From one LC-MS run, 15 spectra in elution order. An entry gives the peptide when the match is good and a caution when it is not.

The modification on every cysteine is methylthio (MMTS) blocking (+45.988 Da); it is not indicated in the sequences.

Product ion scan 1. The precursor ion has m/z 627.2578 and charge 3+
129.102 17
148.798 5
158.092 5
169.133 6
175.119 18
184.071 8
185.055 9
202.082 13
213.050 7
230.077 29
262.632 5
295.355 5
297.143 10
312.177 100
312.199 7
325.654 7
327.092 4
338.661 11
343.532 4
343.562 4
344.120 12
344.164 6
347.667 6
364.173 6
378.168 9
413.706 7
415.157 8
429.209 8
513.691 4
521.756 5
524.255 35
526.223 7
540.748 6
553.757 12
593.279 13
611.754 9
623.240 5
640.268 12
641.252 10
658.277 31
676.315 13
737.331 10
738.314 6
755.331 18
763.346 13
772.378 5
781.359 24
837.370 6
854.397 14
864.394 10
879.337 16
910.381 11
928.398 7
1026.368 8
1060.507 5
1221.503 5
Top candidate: NDNAKDPVM[Oxidation]STS[Phospho]PDHR [0.99]
Calculated monoisotopic mass: 1878.7568 Da | Protein: CASP-like protein (Mp_1g09310, A0AAF6AN83)
Peaks accounted for: y1-NH3 at 158.09, y1 at 175.12, a2 at 202.08, b2-NH3 at 213.05, b2 at 230.08, y4++ at 262.63, y5-H3PO4++ at 297.14, y2 at 312.18, b3-NH3 at 327.09, b3 at 344.12, int. PVM[Oxidation] at 344.16, y6-H3PO4++ at 347.67, b7++ at 378.17, b4 at 415.16, int. DNAK at 429.21, y8++ at 513.69, y4 at 524.26, b5-NH3 at 526.22, y5-H3PO4 at 593.28, y10++ at 611.75, b6-H2O at 640.27, b6-NH3 at 641.25, b6 at 658.28, b7 at 755.33, y7-H3PO4 at 781.36, b8-NH3 at 837.37, b8 at 854.40, y7 at 879.34, y8-H3PO4 at 928.40, y8 at 1026.37

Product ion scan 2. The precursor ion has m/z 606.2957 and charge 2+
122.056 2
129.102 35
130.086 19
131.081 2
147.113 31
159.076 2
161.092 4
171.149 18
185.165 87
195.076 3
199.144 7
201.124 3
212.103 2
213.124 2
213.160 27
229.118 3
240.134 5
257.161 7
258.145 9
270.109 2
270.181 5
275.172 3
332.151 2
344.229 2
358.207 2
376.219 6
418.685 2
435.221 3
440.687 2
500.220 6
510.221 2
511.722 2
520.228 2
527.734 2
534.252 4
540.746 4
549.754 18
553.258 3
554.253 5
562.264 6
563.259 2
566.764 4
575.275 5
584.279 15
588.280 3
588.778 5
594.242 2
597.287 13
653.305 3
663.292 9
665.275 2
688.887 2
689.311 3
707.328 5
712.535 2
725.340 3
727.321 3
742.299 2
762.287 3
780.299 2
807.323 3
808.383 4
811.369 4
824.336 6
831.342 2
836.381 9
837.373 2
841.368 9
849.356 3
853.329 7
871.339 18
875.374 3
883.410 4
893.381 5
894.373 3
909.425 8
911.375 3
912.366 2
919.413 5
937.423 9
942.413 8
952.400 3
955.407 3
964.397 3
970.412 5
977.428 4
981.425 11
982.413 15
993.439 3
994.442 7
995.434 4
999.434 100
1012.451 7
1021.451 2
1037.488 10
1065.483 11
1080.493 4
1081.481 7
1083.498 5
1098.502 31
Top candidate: IVGTNAEETQK with a sodium ion in place of a proton (+21.982 Da) (unlocalised) [0.90]
Peaks accounted for: y1-H2O at 129.10, y1-NH3 at 130.09, int. GT-CO at 131.08, y1 at 147.11, int. GT at 159.08, a2 at 185.17, b2 at 213.16, y2-H2O at 257.16, y2-NH3 at 258.15, b3 at 270.18, y2 at 275.17, y3-H2O at 358.21, y3 at 376.22, y9++ at 500.22, y10-H2O++ at 540.75, y10++ at 549.75, prec-H2O++ at 597.29, b7 at 707.33, y6 at 727.32, a8 at 808.38, y7-NH3 at 824.34, b8 at 836.38, y7 at 841.37, a9 at 909.43, b9-H2O at 919.41, b9 at 937.42, y8 at 942.41, y9-H2O at 981.43, y9-NH3 at 982.41, y9 at 999.43, a10 at 1037.49, b10 at 1065.48, y10-H2O at 1080.49, y10-NH3 at 1081.48, y10 at 1098.50

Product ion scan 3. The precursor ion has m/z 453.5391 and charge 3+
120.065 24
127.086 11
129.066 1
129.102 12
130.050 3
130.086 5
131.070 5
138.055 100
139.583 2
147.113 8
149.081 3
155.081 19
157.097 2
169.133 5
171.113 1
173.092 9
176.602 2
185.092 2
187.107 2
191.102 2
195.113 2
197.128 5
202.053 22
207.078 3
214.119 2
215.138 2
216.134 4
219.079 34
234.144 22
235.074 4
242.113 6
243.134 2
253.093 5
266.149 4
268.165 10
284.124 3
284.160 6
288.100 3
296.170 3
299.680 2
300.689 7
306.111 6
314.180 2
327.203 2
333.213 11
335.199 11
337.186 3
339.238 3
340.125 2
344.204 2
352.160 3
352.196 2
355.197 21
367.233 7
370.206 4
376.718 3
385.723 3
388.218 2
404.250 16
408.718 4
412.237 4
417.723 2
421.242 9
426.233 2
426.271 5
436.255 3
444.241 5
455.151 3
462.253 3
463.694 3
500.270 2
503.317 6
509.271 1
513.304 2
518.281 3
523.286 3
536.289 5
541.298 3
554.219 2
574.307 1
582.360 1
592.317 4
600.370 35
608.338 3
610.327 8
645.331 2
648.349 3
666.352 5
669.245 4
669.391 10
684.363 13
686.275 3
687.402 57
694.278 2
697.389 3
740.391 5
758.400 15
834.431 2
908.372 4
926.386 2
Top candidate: VDHSDDKEIEAT [0.80]
Peaks accounted for: y1 at 120.07, y2-H2O at 173.09, a2 at 187.11, y2 at 191.10, b3 at 352.16, b8++ at 463.69, b5 at 554.22, b6 at 669.25, b8-H2O at 908.37, b8 at 926.39

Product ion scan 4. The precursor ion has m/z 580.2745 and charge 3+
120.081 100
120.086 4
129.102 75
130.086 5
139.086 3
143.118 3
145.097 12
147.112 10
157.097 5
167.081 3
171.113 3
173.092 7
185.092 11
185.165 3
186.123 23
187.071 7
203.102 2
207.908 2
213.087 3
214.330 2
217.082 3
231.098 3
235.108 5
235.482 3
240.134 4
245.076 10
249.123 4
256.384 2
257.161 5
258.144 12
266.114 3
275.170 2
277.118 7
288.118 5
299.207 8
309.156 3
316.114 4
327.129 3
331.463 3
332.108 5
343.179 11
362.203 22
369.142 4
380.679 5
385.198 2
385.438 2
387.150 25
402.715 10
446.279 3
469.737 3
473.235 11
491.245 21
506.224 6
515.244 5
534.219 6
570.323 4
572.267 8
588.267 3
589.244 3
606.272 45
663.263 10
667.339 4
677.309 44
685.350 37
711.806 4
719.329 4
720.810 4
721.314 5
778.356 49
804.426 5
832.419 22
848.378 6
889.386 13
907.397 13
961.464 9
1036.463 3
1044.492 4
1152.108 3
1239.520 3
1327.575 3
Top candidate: LGKPSSDFETADESQK [0.99]
Calculated monoisotopic mass: 1737.8057 Da | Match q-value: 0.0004 | Protein: Uncharacterized protein (AXG93_163s1270, A0A176VCA7)
Peaks accounted for: imm F at 120.08, y1-H2O at 129.10, y1-NH3 at 130.09, a2 at 143.12, y1 at 147.11, int. PS-CO at 157.10, int. PS-H2O at 167.08, b2 at 171.11, y3-NH3++ at 173.09, int. PS at 185.09, int. GK at 186.12, int. AD at 187.07, int. ET-CO at 203.10, int. ET-H2O at 213.09, int. ES at 217.08, int. ET at 231.10, int. DE at 245.08, int. FE-CO at 249.12, y2-H2O at 257.16, y2-NH3 at 258.14, y2 at 275.17, int. FE at 277.12, int. TAD at 288.12, b3 at 299.21, int. ADE at 316.11, int. DES at 332.11, b7++ at 343.18, y3 at 362.20, y7-H2O++ at 380.68, int. PSSD at 387.15, y4-H2O at 473.24, y4 at 491.25, int. PSSDF at 534.22, b6 at 570.32, y5-H2O at 588.27, y5-NH3 at 589.24, y5 at 606.27, int. PSSDFE at 663.26, b7-H2O at 667.34, y6 at 677.31, b7 at 685.35, y13-H2O++ at 711.81, y13++ at 720.81, y13++ isotope at 721.31, y7 at 778.36, a8 at 804.43, b8 at 832.42, y8-H2O at 889.39, y8 at 907.40, b9 at 961.46, y9-H2O at 1036.46, b10-H2O at 1044.49

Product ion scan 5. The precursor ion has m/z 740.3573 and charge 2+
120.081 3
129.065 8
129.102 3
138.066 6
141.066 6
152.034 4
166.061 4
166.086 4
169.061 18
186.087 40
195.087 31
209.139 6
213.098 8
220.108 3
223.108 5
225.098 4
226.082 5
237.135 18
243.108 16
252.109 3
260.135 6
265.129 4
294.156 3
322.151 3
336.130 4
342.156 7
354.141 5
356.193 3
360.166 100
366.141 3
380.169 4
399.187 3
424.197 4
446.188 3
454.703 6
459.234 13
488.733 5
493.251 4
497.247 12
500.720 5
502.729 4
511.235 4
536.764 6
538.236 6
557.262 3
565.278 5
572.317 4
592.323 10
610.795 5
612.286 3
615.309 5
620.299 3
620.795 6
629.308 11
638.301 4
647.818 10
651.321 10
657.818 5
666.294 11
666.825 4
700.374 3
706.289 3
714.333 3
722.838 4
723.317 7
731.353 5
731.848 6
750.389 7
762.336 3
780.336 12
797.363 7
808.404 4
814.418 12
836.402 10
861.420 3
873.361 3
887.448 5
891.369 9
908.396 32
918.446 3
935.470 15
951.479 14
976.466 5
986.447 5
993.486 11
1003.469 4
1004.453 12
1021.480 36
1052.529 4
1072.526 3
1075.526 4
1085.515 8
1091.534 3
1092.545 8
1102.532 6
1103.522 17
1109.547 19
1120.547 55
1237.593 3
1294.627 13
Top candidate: GQGQGTHNQIVHGF [0.99]
Calculated monoisotopic mass: 1478.7015 Da | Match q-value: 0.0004
Peaks accounted for: imm F at 120.08, y1 at 166.09, b2-NH3 at 169.06, b2 at 186.09, int. HG at 195.09, int. VH-CO at 209.14, y2 at 223.11, b3-H2O at 225.10, b3-NH3 at 226.08, int. VH at 237.14, b3 at 243.11, int. HN at 252.11, int. VHG at 294.16, y3-H2O at 342.16, b4-NH3 at 354.14, int. NQI at 356.19, y3 at 360.17, int. HNQ at 380.17, b9-NH3++ at 446.19, b9++ at 454.70, y4 at 459.23, int. HNQI at 493.25, b10-NH3++ at 502.73, y5 at 572.32, y11-NH3++ at 610.80, b12-H2O++ at 620.30, b12-NH3++ at 620.80, b12++ at 629.31, a7 at 638.30, y12++ at 647.82, b13++ at 657.82, b7 at 666.29, y6 at 700.37, prec-H2O++ at 731.35, prec-NH3++ at 731.85, b8 at 780.34, y7 at 814.42, b9-NH3 at 891.37, b9 at 908.40, y8 at 951.48, a10 at 993.49, b10-H2O at 1003.47, b10-NH3 at 1004.45, b10 at 1021.48, y9 at 1052.53, y10-H2O at 1091.53, b11-H2O at 1102.53, b11-NH3 at 1103.52, y10 at 1109.55, b11 at 1120.55, y12 at 1294.63

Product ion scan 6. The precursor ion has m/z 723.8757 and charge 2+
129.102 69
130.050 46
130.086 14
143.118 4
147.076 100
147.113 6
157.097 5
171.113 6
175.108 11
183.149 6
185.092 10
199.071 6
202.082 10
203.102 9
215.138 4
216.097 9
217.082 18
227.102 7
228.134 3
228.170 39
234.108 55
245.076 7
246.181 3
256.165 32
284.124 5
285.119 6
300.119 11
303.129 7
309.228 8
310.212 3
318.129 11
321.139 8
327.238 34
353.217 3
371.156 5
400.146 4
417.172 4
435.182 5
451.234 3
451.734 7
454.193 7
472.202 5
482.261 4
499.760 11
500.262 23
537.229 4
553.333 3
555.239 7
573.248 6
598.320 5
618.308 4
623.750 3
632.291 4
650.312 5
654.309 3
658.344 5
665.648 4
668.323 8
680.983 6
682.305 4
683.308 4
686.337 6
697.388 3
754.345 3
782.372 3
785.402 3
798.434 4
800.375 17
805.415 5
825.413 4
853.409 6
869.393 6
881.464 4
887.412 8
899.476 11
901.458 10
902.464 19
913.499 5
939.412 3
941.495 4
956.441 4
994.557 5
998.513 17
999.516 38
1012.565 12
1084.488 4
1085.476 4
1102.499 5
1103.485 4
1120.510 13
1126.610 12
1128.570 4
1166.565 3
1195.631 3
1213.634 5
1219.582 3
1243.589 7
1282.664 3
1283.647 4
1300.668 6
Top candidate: VKVPEGSTTLNSSQ [0.99]
Calculated monoisotopic mass: 1445.7362 Da | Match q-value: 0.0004 | Protein: Uncharacterized protein (AXG93_163s1270, A0A176VCA7)
Peaks accounted for: y1-NH3 at 130.05, y1 at 147.08, int. TT-CO at 175.11, int. TT-H2O at 185.09, int. NS at 202.08, int. TT at 203.10, int. TL at 215.14, y2-H2O at 216.10, y2-NH3 at 217.08, int. PE at 227.10, int. LN at 228.13, b2 at 228.17, y2 at 234.11, int. PEG at 284.12, y3-H2O at 303.13, b3-H2O at 309.23, b3-NH3 at 310.21, y3 at 321.14, b3 at 327.24, int. PEGS at 371.16, y4-H2O at 417.17, y4 at 435.18, int. PEGST at 472.20, b5 at 553.33, int. PEGSTT at 573.25, b12-H2O++ at 598.32, y6-NH3 at 632.29, b7 at 697.39, b8 at 798.43, b9-H2O at 881.46, b9 at 899.48, b10-H2O at 994.56, b10 at 1012.57, y11-H2O at 1102.50, y11-NH3 at 1103.49, y11 at 1120.51, b11 at 1126.61, b12-H2O at 1195.63, b12 at 1213.63, y12 at 1219.58, b13-H2O at 1282.66, b13-NH3 at 1283.65, b13 at 1300.67

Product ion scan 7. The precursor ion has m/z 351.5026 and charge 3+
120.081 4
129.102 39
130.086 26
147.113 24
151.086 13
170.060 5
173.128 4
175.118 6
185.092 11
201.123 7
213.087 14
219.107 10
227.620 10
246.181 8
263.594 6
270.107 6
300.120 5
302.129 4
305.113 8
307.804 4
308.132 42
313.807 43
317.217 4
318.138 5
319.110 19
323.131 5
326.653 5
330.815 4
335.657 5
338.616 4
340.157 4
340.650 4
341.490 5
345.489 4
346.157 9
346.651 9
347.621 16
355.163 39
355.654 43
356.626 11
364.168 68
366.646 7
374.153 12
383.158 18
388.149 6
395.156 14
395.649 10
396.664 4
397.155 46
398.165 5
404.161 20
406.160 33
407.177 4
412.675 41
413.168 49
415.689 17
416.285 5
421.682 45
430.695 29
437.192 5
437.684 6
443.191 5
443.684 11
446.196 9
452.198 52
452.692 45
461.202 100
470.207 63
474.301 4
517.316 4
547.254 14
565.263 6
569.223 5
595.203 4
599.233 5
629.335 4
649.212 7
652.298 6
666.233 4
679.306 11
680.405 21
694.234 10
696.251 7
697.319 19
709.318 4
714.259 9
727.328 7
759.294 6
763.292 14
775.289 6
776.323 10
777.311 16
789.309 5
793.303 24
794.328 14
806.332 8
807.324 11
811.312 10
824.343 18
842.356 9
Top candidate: LPDGSEVAVK with a calcium ion in place of two protons (+37.947 Da); the site is not settled [0.90]
Peaks accounted for: y1-H2O at 129.10, y1-NH3 at 130.09, y1 at 147.11, y2 at 246.18, int. PDG at 270.11, y9+++ at 313.81, y3 at 317.22, y6-H2O++ at 326.65, y6++ at 335.66, y7-H2O++ at 355.16, y7-NH3++ at 355.65, y7++ at 364.17, y8-H2O++ at 412.68, y8-NH3++ at 413.17, y4 at 416.29, y8++ at 421.68, y9-H2O++ at 461.20, y9++ at 470.21, y5-H2O at 565.26, y6-H2O at 652.30, y7-H2O at 709.32, y7 at 727.33, b8-H2O at 789.31, b8 at 807.32, y8-H2O at 824.34, y8 at 842.36

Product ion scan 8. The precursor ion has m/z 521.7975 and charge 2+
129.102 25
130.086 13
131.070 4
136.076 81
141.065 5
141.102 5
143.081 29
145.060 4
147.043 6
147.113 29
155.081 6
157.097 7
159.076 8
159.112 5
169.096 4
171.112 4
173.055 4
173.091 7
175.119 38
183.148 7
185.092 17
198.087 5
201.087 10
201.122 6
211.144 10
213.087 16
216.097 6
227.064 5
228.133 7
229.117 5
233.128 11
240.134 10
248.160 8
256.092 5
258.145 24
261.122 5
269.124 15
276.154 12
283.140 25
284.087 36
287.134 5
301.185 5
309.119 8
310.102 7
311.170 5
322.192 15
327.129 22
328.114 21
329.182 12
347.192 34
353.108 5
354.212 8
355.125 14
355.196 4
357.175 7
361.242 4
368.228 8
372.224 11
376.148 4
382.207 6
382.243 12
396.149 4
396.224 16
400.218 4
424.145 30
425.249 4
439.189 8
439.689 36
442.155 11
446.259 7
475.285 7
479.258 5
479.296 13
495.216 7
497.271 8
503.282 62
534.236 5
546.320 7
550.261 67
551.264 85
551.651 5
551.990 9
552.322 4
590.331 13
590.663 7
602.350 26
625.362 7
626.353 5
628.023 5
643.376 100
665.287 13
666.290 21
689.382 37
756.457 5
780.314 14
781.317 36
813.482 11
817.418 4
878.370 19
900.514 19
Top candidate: AASGLPANLTK [0.99]
Calculated monoisotopic mass: 1041.5819 Da | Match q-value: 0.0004 | Protein: Uncharacterized protein (AXG93_1962s1060, A0A176WDU3)
Peaks accounted for: y1-H2O at 129.10, y1-NH3 at 130.09, b2 at 143.08, y1 at 147.11, int. ASG-H2O at 198.09, int. ASG at 216.10, int. SGL-H2O at 240.13, y2 at 248.16, int. SGL at 258.15, b4-H2O at 269.12, int. PAN at 283.14, b4 at 287.13, int. NLT-H2O at 311.17, y6++ at 322.19, int. NLT at 329.18, int. SGLP at 355.20, y3 at 361.24, a5 at 372.22, b5-H2O at 382.21, int. LPAN at 396.22, b5 at 400.22, y4 at 475.29, b6-H2O at 479.26, b6 at 497.27, y5 at 546.32, y6-H2O at 625.36, y6-NH3 at 626.35, y6 at 643.38, y7 at 756.46, y8 at 813.48, y9 at 900.51

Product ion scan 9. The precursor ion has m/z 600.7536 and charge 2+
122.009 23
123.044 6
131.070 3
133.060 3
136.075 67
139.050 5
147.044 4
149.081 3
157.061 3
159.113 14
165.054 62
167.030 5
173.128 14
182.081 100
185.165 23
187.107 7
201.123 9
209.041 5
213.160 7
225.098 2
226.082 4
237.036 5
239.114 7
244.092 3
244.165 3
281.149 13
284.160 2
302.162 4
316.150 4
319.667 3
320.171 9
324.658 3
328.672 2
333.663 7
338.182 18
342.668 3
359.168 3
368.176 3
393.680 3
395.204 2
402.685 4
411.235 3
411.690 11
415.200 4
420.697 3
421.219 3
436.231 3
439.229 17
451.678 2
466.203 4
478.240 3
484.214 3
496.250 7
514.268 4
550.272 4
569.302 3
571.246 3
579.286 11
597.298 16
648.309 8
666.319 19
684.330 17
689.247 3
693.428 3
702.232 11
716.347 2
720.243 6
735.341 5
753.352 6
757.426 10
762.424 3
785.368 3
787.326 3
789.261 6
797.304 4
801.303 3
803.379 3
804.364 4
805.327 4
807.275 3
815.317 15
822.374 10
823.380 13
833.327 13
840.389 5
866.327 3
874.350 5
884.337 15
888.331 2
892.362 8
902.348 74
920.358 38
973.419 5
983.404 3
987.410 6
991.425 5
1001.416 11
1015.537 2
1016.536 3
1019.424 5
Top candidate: LSHTGTSCSVY [0.99]
Calculated monoisotopic mass: 1199.4951 Da | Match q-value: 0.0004
Peaks accounted for: imm Y at 136.08, int. SV-CO at 159.11, a2 at 173.13, y1 at 182.08, int. SV at 187.11, b2 at 201.12, int. SC-CO at 209.04, int. SH at 225.10, int. SC at 237.04, int. HT at 239.11, y2 at 281.15, b3-H2O at 320.17, b7-H2O++ at 333.66, b3 at 338.18, b7++ at 342.67, a4 at 411.24, b4-H2O at 421.22, b4 at 439.23, b9-H2O++ at 451.68, b5-H2O at 478.24, b5 at 496.25, a6 at 569.30, b6-H2O at 579.29, b6 at 597.30, b7-H2O at 666.32, b7 at 684.33, a8 at 805.33, b8-H2O at 815.32, b8 at 833.33, a9 at 892.36, b9-H2O at 902.35, b9 at 920.36, a10 at 991.43, b10-H2O at 1001.42, b10 at 1019.42

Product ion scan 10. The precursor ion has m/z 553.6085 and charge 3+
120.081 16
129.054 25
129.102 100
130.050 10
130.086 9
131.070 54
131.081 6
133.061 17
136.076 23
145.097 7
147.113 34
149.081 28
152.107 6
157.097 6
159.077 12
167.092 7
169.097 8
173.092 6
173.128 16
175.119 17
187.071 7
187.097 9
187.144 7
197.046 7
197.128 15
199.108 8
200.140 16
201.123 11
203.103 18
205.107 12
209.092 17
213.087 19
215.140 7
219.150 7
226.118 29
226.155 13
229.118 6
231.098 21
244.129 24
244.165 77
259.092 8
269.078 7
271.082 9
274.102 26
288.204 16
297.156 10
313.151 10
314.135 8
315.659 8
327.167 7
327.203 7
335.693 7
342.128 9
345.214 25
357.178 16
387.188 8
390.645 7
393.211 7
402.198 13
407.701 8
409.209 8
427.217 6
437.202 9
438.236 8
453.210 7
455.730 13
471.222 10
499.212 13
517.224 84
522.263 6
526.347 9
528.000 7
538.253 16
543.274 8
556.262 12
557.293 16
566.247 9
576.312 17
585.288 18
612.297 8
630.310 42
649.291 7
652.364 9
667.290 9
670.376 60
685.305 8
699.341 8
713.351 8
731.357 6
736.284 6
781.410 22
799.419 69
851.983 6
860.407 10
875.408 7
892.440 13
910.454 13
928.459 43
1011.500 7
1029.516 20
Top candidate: DKSADLTEELTE[Dehydrated]TPK [0.55]; or DKSADLTEELTET[Dehydrated]PK [0.15]; or DKSADLTEELT[Dehydrated]ETPK [0.15]
Peaks accounted for (best match): y1-H2O at 129.10, y1-NH3 at 130.09, int. SA-CO at 131.08, y1 at 147.11, int. SA at 159.08, int. AD at 187.07, int. LT-CO at 187.14, int. LT-H2O at 197.13, int. TP at 199.11, int. DL-CO at 201.12, int. TE-CO at 203.10, int. TE[Dehydrated] at 213.09, int. LT at 215.14, b2-H2O at 226.12, y2-H2O at 226.16, int. DL at 229.12, int. TE at 231.10, b2 at 244.13, y2 at 244.17, int. EE at 259.09, int. SAD at 274.10, b3-H2O at 313.15, b3-NH3 at 314.14, b6++ at 315.66, y3-H2O at 327.20, y6++ at 335.69, y3 at 345.21, b7-H2O++ at 357.18, int. SADL at 387.19, b4 at 402.20, int. LTE[Dehydrated]T at 427.22, y4-H2O at 438.24, y8-H2O++ at 455.73, b5-H2O at 499.21, b5 at 517.22, y5 at 557.29, b6-H2O at 612.30, b6 at 630.31, b12-NH3++ at 649.29, y6-H2O at 652.36, y6 at 670.38, y13-H2O++ at 699.34, b7-H2O at 713.35, b7 at 731.36, y7-H2O at 781.41, y7 at 799.42, b8 at 860.41, y8-H2O at 910.45, y8 at 928.46, y9-H2O at 1011.50, y9 at 1029.52

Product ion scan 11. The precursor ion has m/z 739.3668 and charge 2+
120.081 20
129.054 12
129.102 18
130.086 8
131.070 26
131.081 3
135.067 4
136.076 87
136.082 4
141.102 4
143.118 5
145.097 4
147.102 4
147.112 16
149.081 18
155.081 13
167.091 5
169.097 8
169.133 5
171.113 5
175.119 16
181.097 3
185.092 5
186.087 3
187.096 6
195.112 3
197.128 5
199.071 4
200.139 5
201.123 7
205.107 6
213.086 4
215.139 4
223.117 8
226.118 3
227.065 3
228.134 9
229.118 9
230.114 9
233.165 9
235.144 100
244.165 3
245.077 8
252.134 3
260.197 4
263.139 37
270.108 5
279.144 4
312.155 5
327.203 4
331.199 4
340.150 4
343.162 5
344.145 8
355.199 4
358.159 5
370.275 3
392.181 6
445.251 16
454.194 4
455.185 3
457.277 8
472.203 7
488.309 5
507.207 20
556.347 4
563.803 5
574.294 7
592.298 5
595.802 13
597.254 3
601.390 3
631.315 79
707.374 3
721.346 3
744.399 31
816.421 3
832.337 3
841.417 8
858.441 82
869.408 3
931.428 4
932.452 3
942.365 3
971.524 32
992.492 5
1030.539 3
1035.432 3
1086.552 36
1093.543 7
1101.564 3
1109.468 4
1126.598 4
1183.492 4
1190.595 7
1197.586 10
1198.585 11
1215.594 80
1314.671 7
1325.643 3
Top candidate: YVEDINIGEGNVR [0.99]
Calculated monoisotopic mass: 1476.7209 Da | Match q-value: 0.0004
Peaks accounted for: imm Y at 136.08, int. IG-CO at 143.12, int. IG at 171.11, y1 at 175.12, int. IN-CO at 200.14, int. VE-CO at 201.12, int. ED-H2O at 227.07, int. IN at 228.13, int. VE at 229.12, a2 at 235.14, int. ED at 245.08, b2 at 263.14, int. EDI-H2O at 340.15, int. DIN at 343.16, int. VED at 344.15, int. EDI at 358.16, b3 at 392.18, y4 at 445.25, int. EDIN at 472.20, b4 at 507.21, y5 at 574.29, y6 at 631.32, y7 at 744.40, y8-NH3 at 841.42, y8 at 858.44, y9 at 971.52, y10 at 1086.55, y11-H2O at 1197.59, y11-H2O isotope at 1198.59, y11 at 1215.59, y12 at 1314.67

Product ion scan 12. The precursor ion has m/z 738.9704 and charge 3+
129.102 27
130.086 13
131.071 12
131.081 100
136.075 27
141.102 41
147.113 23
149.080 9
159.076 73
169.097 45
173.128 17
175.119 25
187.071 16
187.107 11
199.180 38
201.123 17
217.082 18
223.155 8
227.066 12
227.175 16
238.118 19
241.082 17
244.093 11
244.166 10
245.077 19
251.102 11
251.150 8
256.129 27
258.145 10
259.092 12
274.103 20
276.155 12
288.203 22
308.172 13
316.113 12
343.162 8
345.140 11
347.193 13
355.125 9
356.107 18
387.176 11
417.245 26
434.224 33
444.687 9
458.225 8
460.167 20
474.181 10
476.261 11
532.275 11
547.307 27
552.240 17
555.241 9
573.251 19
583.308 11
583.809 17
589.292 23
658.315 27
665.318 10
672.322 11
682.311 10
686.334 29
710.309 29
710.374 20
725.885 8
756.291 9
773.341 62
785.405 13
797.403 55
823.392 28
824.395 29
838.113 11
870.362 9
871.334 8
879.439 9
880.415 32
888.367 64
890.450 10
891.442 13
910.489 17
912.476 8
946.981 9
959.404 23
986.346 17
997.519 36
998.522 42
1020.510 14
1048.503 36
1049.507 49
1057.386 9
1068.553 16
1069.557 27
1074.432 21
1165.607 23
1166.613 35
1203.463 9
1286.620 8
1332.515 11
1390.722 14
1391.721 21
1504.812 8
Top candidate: ILSEQDVEEDADDS[Phospho]GDELR [0.99]
Calculated monoisotopic mass: 2213.8849 Da | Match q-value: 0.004 | Protein: SART-1 family protein DOT2 (AXG93_4776s1070, A0A176VUA6)
Peaks accounted for: y1 at 175.12, a2 at 199.18, b2 at 227.18, y2 at 288.20, int. EDA at 316.11, int. QDV at 343.16, int. SEQ at 345.14, y7-H3PO4++ at 387.18, y3 at 417.25, y8-H3PO4++ at 444.69, int. LSEQ at 458.23, int. SEQD at 460.17, y4 at 532.28, y5 at 589.29, y6-H3PO4 at 658.32, b6 at 686.33, y6 at 756.29, y7-H3PO4 at 773.34, b7 at 785.41, y8-H3PO4 at 888.37, y9-H3PO4 at 959.40, y8 at 986.35, y9 at 1057.39, y10-H3PO4 at 1074.43, y12-H3PO4 at 1332.52

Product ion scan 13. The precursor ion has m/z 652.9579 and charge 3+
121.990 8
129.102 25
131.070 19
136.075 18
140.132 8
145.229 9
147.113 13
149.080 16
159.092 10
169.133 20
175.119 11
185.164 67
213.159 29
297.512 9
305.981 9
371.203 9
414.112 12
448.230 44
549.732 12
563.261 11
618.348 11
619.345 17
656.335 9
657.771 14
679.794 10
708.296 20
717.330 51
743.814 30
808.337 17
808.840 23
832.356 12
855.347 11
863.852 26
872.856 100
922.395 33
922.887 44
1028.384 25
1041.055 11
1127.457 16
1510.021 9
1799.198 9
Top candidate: IVEEATSEIMDGPDWSR and a sodium ion in place of a proton (+21.982 Da), position not fixed by the fragments [0.90]
Peaks accounted for: imm W at 159.09, y1 at 175.12, a2 at 185.16, b2 at 213.16, y3 at 448.23, y4 at 563.26, y11++ at 657.77, y12++ at 708.30, y6 at 717.33, y13++ at 743.81, y14++ at 808.34, y14++ isotope at 808.84, y7 at 832.36, y15-H2O++ at 863.85, y15++ at 872.86, y16++ at 922.40

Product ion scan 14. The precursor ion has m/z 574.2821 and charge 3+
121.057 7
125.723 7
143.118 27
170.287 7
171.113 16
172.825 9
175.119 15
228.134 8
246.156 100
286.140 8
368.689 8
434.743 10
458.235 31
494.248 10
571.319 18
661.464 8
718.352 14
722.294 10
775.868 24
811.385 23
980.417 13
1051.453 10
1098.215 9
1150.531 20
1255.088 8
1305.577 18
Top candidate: VADALDDLSLDIPDAR plus a sodium ion in place of a proton (+21.982 Da), site not determined [0.90]
Protein: MI domain-containing protein (AXG93_4343s1630, A0A176VVE9)
Peaks accounted for: a2 at 143.12, b2 at 171.11, y1 at 175.12, y2 at 246.16, b3 at 286.14, y4 at 458.24, y5 at 571.32, y13++ at 718.35, b7 at 722.29, y14++ at 775.87, y15++ at 811.39, b11 at 1150.53

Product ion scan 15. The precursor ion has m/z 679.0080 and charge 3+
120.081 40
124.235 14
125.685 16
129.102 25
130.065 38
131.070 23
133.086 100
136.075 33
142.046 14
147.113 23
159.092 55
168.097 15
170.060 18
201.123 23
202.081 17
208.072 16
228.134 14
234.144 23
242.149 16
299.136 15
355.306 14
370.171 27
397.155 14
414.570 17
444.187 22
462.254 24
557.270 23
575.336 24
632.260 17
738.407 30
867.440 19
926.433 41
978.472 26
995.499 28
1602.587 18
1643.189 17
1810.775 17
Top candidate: WEQLPSNAIQEYLDLSK selected as M+1 [0.98]
Calculated monoisotopic mass: 2033.0106 Da | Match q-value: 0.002
Peaks accounted for: y1-H2O at 129.10, imm Y at 136.08, y1 at 147.11, imm W at 159.09, int. LS at 201.12, int. SN at 202.08, y2 at 234.14, int. QL at 242.15, int. PSN at 299.14, int. PSNA at 370.17, b3 at 444.19, y4 at 462.25, b4 at 557.27, y5 at 575.34, y6 at 738.41, y7 at 867.44, b8 at 926.43, y8-NH3 at 978.47, y8 at 995.50

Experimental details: The biological source of the sample is Marchantia polymorpha. Proteolytic enzyme: trypsin. The mass spectrometer used was Orbitrap Exploris 480, with HCD as the fragmentation method.